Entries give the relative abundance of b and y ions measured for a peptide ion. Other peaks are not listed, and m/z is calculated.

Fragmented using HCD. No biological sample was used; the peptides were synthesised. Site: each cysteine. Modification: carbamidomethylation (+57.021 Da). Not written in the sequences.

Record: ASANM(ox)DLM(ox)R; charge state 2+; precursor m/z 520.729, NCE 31
159.076/100[b2] 175.119/48[y1] 230.114/7[b3] 322.154/43[y2] 344.156/8[b4]
349.154/21[y5^2] 406.175/84[y6^2] 435.238/45[y3] 441.694/22[y7^2] 485.210/18[y8^2]
491.192/3[b5] 550.265/72[y4] 606.219/1[b6] 697.301/59[y5] 811.344/59[y6]
882.381/38[y7] 969.413/8[y8]

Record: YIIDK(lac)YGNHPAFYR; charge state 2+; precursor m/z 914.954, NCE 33
175.119/42[y1] 277.155/45[b2] 338.182/8[y2] 390.239/4[b3] 481.236/5[y8^2]
485.251/11[y3] 505.266/6[b4] 562.767/8[y9^2] 653.341/100[y5] 662.825/6[y10^2]
720.339/17[y11^2] 776.881/15[y12^2] 790.399/30[y6] 833.423/6[y13^2] 904.442/15[y7]
961.464/79[y8] 1124.527/73[y9] 1324.643/31[y10] 1439.670/46[y11] 1552.754/37[y12]

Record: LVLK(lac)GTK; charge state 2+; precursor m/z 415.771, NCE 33
147.113/12[y1] 213.160/20[b2] 248.160/8[y2] 305.182/44[y3] 309.695/3[y5^2]
326.244/1[b3] 505.298/41[y4] 618.382/100[y5] 717.451/31[y6]

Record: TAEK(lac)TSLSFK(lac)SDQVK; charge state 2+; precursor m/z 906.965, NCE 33
147.113/62[y1] 173.092/34[b2] 246.181/11[y2] 302.135/18[b3] 374.240/21[y3]
489.267/20[y4] 502.251/11[b4] 576.299/69[y5] 603.298/22[b5] 776.415/29[y6]
923.483/40[y7] 1010.515/85[y8] 1123.599/38[y9] 1210.631/82[y10] 1311.679/100[y11]
1511.795/20[y12]

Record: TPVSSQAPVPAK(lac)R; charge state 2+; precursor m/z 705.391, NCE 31
175.119/13[y1] 199.108/30[b2] 298.176/27[b3] 370.227/2[y6^2] 375.235/2[y2]
385.208/17[b4] 405.745/1[y7^2] 469.775/1[y8^2] 472.240/4[b5] 513.291/1[y9^2]
543.325/42[y4] 600.299/8[b6] 618.335/1[b12^2] 654.867/6[y12^2] 671.336/15[b7]
739.446/100[y6] 768.389/1[b8] 810.483/48[y7] 867.457/5[b9] 938.542/16[y8]
964.510/1[b10] 1025.574/26[y9] 1112.606/49[y10] 1211.674/12[y11] 1235.663/1[b12]
1308.727/1[y12]

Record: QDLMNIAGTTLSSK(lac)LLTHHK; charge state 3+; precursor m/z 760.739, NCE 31
147.113/30[y1] 211.119/3[y3^2] 244.093/97[b2] 284.172/66[y2] 318.185/7[y5^2]
357.177/88[b3] 374.727/2[y6^2] 421.231/43[y3] 474.785/4[y7^2] 488.217/8[b4]
518.301/15[y8^2] 522.278/64[y4] 561.817/13[y9^2] 618.359/11[y10^2] 635.362/45[y5]
668.883/18[y11^2] 715.344/2[b6] 719.407/10[y12^2] 747.917/43[y13^2] 748.446/70[y6]
783.436/100[y14^2] 786.381/6[b7] 823.427/2[b15^2] 839.978/45[y15^2] 843.403/2[b8]
879.969/8[b16^2] 896.999/20[y16^2] 948.562/23[y7] 962.520/24[y17^2] 1019.062/3[y18^2]
1035.595/32[y8] 1122.627/74[y9] 1235.711/16[y10] 1336.758/22[y11] 1437.806/2[y12]
1494.828/16[y13] 1565.865/9[y14] 1792.992/2[y16]

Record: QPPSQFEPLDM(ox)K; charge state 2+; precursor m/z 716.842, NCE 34
147.113/31[y1] 226.119/6[b2] 294.148/57[y2] 409.175/23[y3] 410.203/8[b4]
522.259/5[y4] 604.287/7[y10^2] 619.312/100[y5] 652.813/6[y11^2] 748.355/10[y6]
895.423/26[y7] 1023.482/6[y8] 1110.514/13[y9] 1207.566/32[y10]

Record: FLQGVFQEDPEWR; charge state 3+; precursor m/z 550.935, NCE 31
175.119/51[y1] 261.160/14[b2] 294.150/54[y4^2] 351.664/4[y5^2] 361.198/31[y2]
389.218/9[b3] 446.240/7[b4] 480.215/1[y7^2] 490.241/5[y3] 545.308/13[b5]
553.749/2[y8^2] 587.294/100[y4] 692.377/1[b6] 702.321/15[y5] 820.435/1[b7]
831.363/21[y6] 959.422/3[y7]

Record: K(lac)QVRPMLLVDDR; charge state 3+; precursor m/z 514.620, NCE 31
175.119/100[y1] 290.146/52[y2] 292.679/8[b4^2] 329.182/22[b2] 341.206/15[b5^2]
405.173/18[y3] 406.726/6[b6^2] 428.250/21[b3] 463.268/20[b7^2] 479.755/5[y8^2]
519.810/9[b8^2] 557.805/11[y9^2] 569.344/5[b9^2] 584.351/11[b4] 607.340/37[y10^2]
617.325/59[y5] 671.369/39[y11^2] 730.409/14[y6] 812.445/11[b6] 861.450/3[y7]
925.529/5[b7] 958.503/6[y8] 1038.613/8[b8] 1114.604/1[y9]